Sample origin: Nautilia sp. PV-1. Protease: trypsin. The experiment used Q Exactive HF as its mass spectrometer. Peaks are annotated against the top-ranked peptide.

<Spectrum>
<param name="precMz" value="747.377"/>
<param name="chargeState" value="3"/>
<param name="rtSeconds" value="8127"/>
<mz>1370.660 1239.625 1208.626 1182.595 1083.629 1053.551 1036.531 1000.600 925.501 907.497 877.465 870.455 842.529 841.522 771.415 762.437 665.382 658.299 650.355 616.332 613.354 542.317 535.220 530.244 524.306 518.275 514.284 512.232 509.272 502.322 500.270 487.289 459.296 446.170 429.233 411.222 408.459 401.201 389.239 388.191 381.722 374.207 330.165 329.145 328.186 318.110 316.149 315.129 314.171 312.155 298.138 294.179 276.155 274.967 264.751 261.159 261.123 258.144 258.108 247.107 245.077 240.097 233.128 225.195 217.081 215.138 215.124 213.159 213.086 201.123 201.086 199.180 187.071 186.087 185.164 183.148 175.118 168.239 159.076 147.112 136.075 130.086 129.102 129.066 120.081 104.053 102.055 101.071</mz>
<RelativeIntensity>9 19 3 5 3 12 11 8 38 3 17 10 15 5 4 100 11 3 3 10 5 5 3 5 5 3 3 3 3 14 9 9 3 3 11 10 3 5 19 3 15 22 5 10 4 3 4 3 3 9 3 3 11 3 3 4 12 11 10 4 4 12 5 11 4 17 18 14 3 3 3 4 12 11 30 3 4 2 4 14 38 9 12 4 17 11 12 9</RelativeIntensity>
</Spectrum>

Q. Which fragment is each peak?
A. 147.112 y1 +K, 276.155 y2 +E, 389.239 y3 +L, 502.322 y4 +L, 665.382 y5 +Y, 762.437 y6 +P, 381.722 y6^2+, 925.501 y7 +Y, 1053.551 y8 +Q, 1182.595 y9 +E, 1239.625 y10 +G, 1370.660 y11 +M, 213.159 b2 +IV, 328.186 b3 +D, 429.233 b4 +T, 542.317 b5 +L, 613.354 b6 +A, 870.455 b8 +EQ, 129.102 y1-H2O, 130.086 y1-NH3, 258.144 y2-H2O, 907.497 y7-H2O, 1036.531 y8-NH3, 518.275 y8-H2O^2+, 411.222 b4-H2O, 524.306 b5-H2O, 185.164 a2, 159.076 int(GE-CO), 187.071 int(GE), 201.086 int(AE), 215.138 int(TL), 217.081 int(DT), 233.128 int(YP-CO), 240.097 int(EQ-H2O), 258.108 int(EQ), 261.123 int(YP), 298.138 int(VDT-H2O), 312.155 int(DTL-H2O), 314.171 int(LAE), 315.129 int(GEQ), 316.149 int(VDT), 318.110 int(MGE), 329.145 int(AEQ), 330.165 int(DTL), 374.207 int(PYL), 401.201 int(DTLA), 446.170 int(EQMG), 487.289 int(PYLL), 616.332 int(PYLLE), 101.071 immonium Q, 102.055 immonium E, 104.053 immonium M, 136.075 immonium Y

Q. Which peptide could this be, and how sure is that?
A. IVDTLAEQMGEQYPYLLEK, probability 99%

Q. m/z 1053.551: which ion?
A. m/z 1053.551: y8, the last 8 residues (QYPYLLEK), charge 1+.